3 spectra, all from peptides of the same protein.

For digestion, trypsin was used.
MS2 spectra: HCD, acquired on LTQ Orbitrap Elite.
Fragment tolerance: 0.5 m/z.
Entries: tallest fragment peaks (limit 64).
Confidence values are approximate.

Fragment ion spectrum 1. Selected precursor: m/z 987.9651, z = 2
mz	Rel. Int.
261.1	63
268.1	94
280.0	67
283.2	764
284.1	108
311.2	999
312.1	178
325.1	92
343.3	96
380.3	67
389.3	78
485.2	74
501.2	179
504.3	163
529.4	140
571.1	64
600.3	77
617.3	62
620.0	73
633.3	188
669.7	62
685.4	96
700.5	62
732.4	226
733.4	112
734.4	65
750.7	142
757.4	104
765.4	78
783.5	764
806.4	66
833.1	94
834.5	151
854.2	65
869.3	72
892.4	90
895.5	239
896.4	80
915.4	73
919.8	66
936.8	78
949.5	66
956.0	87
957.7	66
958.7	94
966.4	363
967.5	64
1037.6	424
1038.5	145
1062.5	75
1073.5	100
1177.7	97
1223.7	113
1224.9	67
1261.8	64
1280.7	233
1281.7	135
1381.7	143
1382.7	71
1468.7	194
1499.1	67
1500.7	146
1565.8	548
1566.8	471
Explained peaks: 261.1 (y2 +NK), 389.3 (y3 +Q), 504.3 (y4 +D), 633.3 (y5 +E), 732.4 (y6 +V), 895.5 (y7 +Y), 966.4 (y8 +A), 1037.6 (y9 +A), 1223.7 (y10 +W), 1280.7 (y11 +G), 1381.7 (y12 +T), 1468.7 (y13 +S), 1565.8 (y14 +P), 783.5 (y14++), 833.1 (y15++ +V), 311.2 (b2 +FY), 949.5 (y8-NH3), 1062.5 (b10-H2O), 283.2 (a2), 733.4 (y6 iso1), 896.4 (y7 iso1), 967.5 (y8 iso1), 1038.5 (y9 iso1), 1281.7 (y11 iso1), 1382.7 (y12 iso1), 1566.8 (y14 iso1)
Best hit: FYVPSTGWAAYVEDQNK
Posterior probability: 99%

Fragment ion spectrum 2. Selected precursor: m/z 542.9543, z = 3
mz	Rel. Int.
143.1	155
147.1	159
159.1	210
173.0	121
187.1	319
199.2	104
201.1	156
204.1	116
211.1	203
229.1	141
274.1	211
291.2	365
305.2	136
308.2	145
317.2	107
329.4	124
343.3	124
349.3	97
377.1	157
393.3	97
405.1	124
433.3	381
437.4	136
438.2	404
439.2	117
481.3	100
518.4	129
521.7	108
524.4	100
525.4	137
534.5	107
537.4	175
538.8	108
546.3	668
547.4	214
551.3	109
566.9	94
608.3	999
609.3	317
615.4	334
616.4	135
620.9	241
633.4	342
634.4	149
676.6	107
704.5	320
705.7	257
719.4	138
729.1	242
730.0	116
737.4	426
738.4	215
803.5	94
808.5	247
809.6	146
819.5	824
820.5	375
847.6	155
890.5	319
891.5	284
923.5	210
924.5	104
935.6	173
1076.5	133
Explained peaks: 147.1 (y1 +K), 204.1 (y2 +G), 291.2 (y3 +S), 438.2 (y4 +F), 551.3 (y5 +L), 608.3 (y6 +G), 737.4 (y7 +E), 808.5 (y8 +A), 923.5 (y9 +D), 433.3 (b3 +RYI), 546.3 (b4 +I), 633.4 (b5 +S), 317.2 (b5++), 704.5 (b6 +A), 819.5 (b7 +D), 890.5 (b8 +A), 1076.5 (b10 +EG), 538.8 (b10++), 187.1 (y2-NH3), 615.4 (b5-H2O), 518.4 (a4), 439.2 (y4 iso1), 547.4 (b4 iso1), 609.3 (y6 iso1), 634.4 (b5 iso1), 738.4 (y7 iso1), 809.6 (y8 iso1), 820.5 (b7 iso1), 924.5 (y9 iso1)
Best hit: RYIISADAEGLFSGK
Posterior probability: 99%

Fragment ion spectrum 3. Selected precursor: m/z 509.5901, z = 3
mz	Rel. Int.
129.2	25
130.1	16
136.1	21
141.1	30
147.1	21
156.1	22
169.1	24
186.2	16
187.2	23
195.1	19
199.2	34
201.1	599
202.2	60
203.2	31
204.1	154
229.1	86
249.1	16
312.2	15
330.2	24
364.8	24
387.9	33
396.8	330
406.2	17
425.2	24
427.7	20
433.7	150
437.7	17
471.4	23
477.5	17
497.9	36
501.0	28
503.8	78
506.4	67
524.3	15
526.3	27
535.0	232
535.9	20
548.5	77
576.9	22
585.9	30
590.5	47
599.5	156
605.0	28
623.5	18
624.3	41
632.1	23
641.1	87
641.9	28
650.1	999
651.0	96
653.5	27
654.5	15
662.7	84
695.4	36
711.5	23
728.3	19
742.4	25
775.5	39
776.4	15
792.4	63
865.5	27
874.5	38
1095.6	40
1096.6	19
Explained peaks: 147.1 (y1 +K), 204.1 (y2 +G), 775.5 (y7), 874.5 (y8 +V), 506.4 (y9++ +H), 535.0 (y10++ +G), 599.5 (y11++ +E), 650.1 (y12++ +T), 229.1 (b2 +DI), 330.2 (b3 +T), 605.0 (b11++), 662.7 (b12++ +D), 129.2 (y1-H2O), 187.2 (y2-NH3), 641.1 (y12-H2O++), 201.1 (a2), 433.7 (b8++ or y12+++), 776.4 (y7 iso1)
Best hit: DITEGHVNRVSDGK
Posterior probability: 99%

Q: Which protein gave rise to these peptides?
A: Major tropism determinant N-terminal domain-containing protein (Ccel_1095, B8HZV4, Ruminiclostridium cellulolyticum).

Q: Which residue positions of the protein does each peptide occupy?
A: DITEGHVNRVSDGK (117-130), RYIISADAEGLFSGK (201-215), FYVPSTGWAAYVEDQNK (229-245).

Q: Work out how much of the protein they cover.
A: The covered part amounts to 46 of 341 residues (13%).